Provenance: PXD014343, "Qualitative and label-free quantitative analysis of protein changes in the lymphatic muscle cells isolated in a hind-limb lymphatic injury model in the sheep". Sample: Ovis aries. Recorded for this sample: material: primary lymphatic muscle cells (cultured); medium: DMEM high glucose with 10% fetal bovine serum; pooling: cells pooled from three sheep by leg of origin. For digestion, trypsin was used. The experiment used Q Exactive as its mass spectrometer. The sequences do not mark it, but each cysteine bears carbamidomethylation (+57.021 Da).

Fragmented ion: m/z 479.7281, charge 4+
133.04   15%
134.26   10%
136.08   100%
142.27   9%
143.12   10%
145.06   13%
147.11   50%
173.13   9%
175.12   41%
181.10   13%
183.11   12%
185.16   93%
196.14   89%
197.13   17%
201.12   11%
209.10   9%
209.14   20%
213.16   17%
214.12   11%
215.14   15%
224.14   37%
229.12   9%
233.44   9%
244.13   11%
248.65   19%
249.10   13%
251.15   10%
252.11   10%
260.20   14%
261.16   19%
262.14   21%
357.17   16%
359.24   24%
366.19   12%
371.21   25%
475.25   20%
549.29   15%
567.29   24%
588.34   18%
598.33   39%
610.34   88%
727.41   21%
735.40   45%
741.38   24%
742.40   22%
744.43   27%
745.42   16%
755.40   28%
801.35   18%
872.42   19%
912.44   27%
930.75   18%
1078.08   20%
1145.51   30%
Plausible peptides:
  SGVYQHVSGEMMGGHAIR (confidence 0.99)
Precursor mass error: +0.2 ppm | Backbone bonds with an ion: 9 of 17 | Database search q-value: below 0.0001 | Measured neutral mass: 1914.883 Da | Residues the ladder does not order: S1-G2, Y4-V7, S8-E10, A16-I17
Peak assignments:
133.04   15% = ?
134.26   10% = ?
136.08   100% = immonium Y
142.27   9% = ?
143.12   10% = ?
145.06   13% = b2
147.11   50% = ?
173.13   9% = ?
175.12   41% = y1
181.10   13% = ?
183.11   12% = ?
185.16   93% = ?
196.14   89% = ?
197.13   17% = ?
201.12   11% = ?
209.10   9% = ?
209.14   20% = ?
213.16   17% = ?
214.12   11% = ?
215.14   15% = ?
224.14   37% = ?
229.12   9% = ?
233.44   9% = ?
244.13   11% = b3
248.65   19% = y4^2
249.10   13% = ?
251.15   10% = ?
252.11   10% = GGH internal
260.20   14% = ?
261.16   19% = ?
262.14   21% = ?
357.17   16% = ?
359.24   24% = y3
366.19   12% = ?
371.21   25% = ?
475.25   20% = ?
549.29   15% = ?
567.29   24% = ?
588.34   18% = ?
598.33   39% = ?
610.34   88% = y6
727.41   21% = ?
735.40   45% = ?
741.38   24% = y7
742.40   22% = ?
744.43   27% = ?
745.42   16% = ?
755.40   28% = ?
801.35   18% = ?
872.42   19% = y8
912.44   27% = ?
930.75   18% = ?
1078.08   20% = ?
1145.51   30% = y11